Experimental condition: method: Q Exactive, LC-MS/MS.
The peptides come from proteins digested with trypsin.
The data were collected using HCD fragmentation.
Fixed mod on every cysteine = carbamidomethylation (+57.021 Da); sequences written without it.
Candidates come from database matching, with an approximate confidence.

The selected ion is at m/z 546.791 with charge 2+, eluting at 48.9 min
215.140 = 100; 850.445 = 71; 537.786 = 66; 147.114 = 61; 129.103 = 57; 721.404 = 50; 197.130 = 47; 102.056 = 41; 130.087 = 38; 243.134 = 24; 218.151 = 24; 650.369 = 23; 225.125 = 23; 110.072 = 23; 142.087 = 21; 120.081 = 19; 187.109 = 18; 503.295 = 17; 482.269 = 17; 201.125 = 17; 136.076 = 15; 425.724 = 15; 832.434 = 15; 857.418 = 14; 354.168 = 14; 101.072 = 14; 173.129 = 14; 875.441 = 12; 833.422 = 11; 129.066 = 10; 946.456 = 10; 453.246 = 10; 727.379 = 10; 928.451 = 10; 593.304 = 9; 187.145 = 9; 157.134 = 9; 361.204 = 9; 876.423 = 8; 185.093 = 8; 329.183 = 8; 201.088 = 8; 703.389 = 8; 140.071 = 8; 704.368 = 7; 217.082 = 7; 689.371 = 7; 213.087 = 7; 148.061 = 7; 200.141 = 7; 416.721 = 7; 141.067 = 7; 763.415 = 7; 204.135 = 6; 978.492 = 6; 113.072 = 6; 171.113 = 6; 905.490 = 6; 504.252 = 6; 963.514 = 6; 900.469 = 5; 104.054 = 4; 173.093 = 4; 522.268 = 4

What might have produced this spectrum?
ELEAFREAK (99%)

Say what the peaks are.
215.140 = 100 a2; 850.445 = 71 y7; 537.786 = 66 p-18^2; 147.114 = 61 y1; 129.103 = 57 y1-18; 721.404 = 50 y6; 197.130 = 47 n/a; 102.056 = 41 a1; 130.087 = 38 y1-17; 243.134 = 24 b2; 218.151 = 24 y2; 650.369 = 23 y5; 225.125 = 23 b2-18; 110.072 = 23 n/a; 142.087 = 21 n/a; 120.081 = 19 imm. F; 187.109 = 18 n/a; 503.295 = 17 y4; 482.269 = 17 y8^2; 201.125 = 17 y2-17; 136.076 = 15 n/a; 425.724 = 15 y7^2; 832.434 = 15 y7-18; 857.418 = 14 b7-18; 354.168 = 14 b3-18; 101.072 = 14 n/a; 173.129 = 14 n/a; 875.441 = 12 n/a; 833.422 = 11 y7-17; 129.066 = 10 n/a; 946.456 = 10 b8; 453.246 = 10 n/a; 727.379 = 10 n/a; 928.451 = 10 b8-18; 593.304 = 9 n/a; 187.145 = 9 n/a; 157.134 = 9 n/a; 361.204 = 9 y6^2; 876.423 = 8 n/a; 185.093 = 8 n/a; 329.183 = 8 y3-18; 201.088 = 8 internal EA; 703.389 = 8 y6-18; 140.071 = 8 n/a; 704.368 = 7 y6-17; 217.082 = 7 n/a; 689.371 = 7 n/a; 213.087 = 7 n/a; 148.061 = 7 n/a; 200.141 = 7 y2-18; 416.721 = 7 y7-18^2; 141.067 = 7 n/a; 763.415 = 7 n/a; 204.135 = 6 n/a; 978.492 = 6 n/a; 113.072 = 6 n/a; 171.113 = 6 n/a; 905.490 = 6 n/a; 504.252 = 6 n/a; 963.514 = 6 n/a; 900.469 = 5 n/a; 104.054 = 4 n/a; 173.093 = 4 internal EA-28; 522.268 = 4 n/a